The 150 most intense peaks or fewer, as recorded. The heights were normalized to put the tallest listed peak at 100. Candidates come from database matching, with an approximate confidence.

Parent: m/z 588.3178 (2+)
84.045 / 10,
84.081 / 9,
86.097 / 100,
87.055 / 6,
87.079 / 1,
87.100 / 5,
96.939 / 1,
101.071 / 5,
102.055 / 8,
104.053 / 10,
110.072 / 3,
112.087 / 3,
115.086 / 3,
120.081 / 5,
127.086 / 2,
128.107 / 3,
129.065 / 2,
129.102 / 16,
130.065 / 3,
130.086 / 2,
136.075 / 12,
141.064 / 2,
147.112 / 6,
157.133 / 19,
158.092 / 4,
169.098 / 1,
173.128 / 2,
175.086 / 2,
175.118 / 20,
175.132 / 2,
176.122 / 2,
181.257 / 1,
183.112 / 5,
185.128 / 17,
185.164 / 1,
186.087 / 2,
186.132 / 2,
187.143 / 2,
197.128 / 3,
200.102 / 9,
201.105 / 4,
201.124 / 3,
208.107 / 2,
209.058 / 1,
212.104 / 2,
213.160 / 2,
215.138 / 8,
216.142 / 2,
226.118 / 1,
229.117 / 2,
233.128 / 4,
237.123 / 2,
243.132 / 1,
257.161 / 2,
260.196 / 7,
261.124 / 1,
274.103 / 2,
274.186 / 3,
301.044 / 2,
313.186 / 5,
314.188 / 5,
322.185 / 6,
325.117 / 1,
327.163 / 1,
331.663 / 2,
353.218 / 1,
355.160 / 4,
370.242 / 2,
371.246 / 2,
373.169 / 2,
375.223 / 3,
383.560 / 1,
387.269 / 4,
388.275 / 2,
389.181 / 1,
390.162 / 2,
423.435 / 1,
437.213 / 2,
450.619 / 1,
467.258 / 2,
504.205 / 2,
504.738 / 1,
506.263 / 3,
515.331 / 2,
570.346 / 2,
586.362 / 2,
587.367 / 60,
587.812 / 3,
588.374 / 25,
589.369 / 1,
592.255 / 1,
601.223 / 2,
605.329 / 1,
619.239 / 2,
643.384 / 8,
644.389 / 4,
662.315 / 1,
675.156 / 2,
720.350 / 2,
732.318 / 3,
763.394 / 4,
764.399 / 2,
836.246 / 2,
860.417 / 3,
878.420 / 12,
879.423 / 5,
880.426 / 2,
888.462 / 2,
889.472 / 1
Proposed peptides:
  LAIDGTVMDLK (confidence 99%)
Mods: none
Elemental formula: C51H90N12O17S
Explained intensity: 43%
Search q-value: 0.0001
Explained peaks: 84.08 [K-NH3 immonium] | 86.10 [L/I immonium] | 87.10 [L/I immonium isotope] | 104.05 [M immonium] | 129.10 [y1-H2O] | 130.09 [y1-NH3] | 147.11 [y1] | 157.13 [a2] | 173.13 [internal TV-CO] | 183.11 [internal TV-H2O] | 185.13 [b2] | 186.13 [b2 isotope] | 201.12 [internal TV] | 229.12 [internal ID] | 260.20 [y2] | 274.10 [internal DGT] | 373.17 [internal DGTV] | 375.22 [y3] | 389.18 [internal GTVM] | 506.26 [y4] | 605.33 [y5] | 763.39 [y7] | 764.40 [y7 isotope] | 860.42 [y8-H2O] | 878.42 [y8] | 879.42 [y8 isotope] | 880.43 [y8 2nd isotope]

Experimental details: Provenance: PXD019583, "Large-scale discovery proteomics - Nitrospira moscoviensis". The sample originates from Nitrospira moscoviensis. Recorded for this sample: run type: fraction series; strain: M-1; genome: NZ_CP011801.1; material: cells; medium: NOB mineral salts medium with nitrite; setting: membrane bioreactor, steady state; extract: soluble protein fraction, high pH reversed-phase fractionated; fraction: high pH fraction 4. Proteolysis: trypsin. Measurements were performed with Q Exactive as the instrument.